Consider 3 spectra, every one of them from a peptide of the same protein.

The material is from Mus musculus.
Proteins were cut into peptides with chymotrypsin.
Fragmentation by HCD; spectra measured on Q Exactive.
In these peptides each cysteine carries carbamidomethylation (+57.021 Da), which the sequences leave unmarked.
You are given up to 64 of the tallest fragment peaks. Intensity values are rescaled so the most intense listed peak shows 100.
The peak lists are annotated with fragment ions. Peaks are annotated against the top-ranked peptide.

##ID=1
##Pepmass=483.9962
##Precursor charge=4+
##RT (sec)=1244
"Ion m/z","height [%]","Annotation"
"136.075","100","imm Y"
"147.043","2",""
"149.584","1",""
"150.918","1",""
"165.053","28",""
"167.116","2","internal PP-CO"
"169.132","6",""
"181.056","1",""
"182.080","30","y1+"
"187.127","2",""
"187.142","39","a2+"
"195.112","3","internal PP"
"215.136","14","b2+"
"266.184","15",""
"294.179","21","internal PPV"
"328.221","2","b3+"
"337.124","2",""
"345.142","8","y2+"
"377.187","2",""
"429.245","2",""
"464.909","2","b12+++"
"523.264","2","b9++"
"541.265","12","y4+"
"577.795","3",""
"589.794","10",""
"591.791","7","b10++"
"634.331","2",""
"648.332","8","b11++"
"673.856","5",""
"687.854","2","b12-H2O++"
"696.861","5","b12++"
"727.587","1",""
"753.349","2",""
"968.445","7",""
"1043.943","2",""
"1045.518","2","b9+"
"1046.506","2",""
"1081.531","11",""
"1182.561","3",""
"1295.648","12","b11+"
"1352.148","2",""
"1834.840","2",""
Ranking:
- TLLQSPHMHHLPPVYY (almost certain)

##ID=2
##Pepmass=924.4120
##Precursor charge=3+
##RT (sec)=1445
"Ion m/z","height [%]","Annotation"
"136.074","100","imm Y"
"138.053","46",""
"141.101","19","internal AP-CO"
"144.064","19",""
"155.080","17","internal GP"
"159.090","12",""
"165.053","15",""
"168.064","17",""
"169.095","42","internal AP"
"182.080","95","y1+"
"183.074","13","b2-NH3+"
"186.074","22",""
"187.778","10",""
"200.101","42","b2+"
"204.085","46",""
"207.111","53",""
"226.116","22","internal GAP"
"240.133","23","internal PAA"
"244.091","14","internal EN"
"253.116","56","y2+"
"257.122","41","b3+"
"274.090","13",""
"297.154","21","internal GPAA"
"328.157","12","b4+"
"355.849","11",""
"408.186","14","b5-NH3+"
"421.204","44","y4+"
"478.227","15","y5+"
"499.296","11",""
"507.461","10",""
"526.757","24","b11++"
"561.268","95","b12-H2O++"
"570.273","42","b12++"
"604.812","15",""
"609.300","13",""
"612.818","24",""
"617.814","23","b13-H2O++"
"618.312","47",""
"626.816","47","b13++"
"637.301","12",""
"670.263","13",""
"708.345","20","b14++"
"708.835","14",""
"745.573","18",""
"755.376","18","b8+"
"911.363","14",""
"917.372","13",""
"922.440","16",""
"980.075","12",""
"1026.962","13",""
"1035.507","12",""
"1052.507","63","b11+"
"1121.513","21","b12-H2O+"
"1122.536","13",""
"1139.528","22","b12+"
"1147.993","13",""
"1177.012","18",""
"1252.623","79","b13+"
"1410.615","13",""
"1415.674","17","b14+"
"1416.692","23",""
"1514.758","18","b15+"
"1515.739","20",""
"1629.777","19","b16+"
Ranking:
- AQGAPRSSPAESLYVDYEENEGPAAY (almost certain)

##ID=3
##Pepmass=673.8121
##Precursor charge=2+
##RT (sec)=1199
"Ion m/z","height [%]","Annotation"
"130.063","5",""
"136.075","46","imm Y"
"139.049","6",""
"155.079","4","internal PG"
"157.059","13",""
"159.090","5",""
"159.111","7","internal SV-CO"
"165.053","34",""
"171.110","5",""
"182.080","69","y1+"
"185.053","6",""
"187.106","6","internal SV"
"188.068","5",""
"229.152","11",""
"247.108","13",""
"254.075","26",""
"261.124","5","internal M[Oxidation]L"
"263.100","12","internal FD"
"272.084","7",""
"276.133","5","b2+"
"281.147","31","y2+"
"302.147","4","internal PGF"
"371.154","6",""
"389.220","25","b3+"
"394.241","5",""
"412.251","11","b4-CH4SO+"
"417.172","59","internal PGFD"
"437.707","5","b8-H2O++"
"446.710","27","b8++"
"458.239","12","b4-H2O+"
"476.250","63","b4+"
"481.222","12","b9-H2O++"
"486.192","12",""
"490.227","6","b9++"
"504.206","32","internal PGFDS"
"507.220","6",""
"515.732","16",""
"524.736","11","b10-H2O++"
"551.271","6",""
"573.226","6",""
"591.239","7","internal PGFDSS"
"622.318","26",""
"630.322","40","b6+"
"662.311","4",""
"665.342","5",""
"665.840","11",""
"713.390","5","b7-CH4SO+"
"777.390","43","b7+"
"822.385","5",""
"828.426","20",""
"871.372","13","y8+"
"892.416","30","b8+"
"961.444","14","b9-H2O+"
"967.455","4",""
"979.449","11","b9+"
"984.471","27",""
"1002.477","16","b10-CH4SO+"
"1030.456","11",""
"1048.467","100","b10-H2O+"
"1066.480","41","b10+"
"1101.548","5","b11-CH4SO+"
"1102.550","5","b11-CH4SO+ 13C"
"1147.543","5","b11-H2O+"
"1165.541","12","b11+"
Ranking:
- KM[Oxidation]LSPGFDSSVY (almost certain)

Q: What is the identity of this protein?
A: ADAMTS-like protein 2 (Adamtsl2, Q7TSK7).

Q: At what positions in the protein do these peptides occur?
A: TLLQSPHMHHLPPVYY (329-344), AQGAPRSSPAESLYVDYEENEGPAAY (490-515), KMLSPGFDSSVY (657-668).

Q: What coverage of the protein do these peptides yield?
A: 6% (54 of 957 residues).